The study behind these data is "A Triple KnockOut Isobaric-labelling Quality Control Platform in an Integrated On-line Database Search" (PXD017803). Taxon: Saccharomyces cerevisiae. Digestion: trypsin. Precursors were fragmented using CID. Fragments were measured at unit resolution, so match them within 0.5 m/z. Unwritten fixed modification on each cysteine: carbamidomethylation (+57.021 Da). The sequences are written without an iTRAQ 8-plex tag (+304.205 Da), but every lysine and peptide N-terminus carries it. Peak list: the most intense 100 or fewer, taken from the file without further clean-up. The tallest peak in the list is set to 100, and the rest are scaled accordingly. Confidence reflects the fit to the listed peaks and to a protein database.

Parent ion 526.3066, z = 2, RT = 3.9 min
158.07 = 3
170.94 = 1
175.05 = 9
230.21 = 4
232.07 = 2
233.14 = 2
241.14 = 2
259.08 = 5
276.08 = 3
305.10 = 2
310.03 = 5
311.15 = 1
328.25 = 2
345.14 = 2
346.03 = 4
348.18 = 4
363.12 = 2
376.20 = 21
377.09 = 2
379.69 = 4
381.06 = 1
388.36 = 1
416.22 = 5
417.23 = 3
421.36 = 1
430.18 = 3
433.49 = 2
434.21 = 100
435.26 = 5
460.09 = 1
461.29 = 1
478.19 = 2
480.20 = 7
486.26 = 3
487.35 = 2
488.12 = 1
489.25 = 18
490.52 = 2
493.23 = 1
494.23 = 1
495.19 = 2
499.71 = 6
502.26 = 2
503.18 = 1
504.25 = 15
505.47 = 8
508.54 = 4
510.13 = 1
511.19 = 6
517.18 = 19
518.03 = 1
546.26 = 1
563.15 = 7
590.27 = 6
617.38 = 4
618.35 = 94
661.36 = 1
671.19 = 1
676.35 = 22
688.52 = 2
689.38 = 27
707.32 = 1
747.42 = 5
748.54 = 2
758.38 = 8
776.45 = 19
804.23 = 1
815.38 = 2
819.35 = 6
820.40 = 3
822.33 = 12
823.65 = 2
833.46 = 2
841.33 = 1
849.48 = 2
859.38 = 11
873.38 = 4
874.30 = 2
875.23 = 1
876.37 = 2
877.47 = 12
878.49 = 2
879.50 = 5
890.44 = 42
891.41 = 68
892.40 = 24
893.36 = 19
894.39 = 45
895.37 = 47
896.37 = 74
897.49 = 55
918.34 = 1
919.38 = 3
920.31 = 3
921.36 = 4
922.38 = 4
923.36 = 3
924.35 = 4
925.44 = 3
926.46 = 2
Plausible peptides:
  AIEASTR (prob. 0.99)
Theoretical neutral mass: 1050.5976 Da; Explained intensity: 41%; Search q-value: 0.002; Measured neutral mass: 1050.599 Da
Interpreted peaks:
* 158.07 = y1-NH3
* 175.05 = y1
* 259.08 = y2-NH3
* 276.08 = y2
* 345.14 = y3-H2O
* 348.18 = a1
* 363.12 = y3
* 376.20 = b1
* 377.09 = b1 isotope
* 416.22 = y4-H2O
* 434.21 = y4
* 435.26 = y4 isotope
* 489.25 = b2
* 517.18 = precursor-H2O 2+
* 590.27 = a3
* 618.35 = b3
* 676.35 = y6
* 689.38 = b4
* 758.38 = b5-H2O
* 776.45 = b5
* 849.48 = a6
* 859.38 = b6-H2O
* 877.47 = b6
* 878.49 = b6 isotope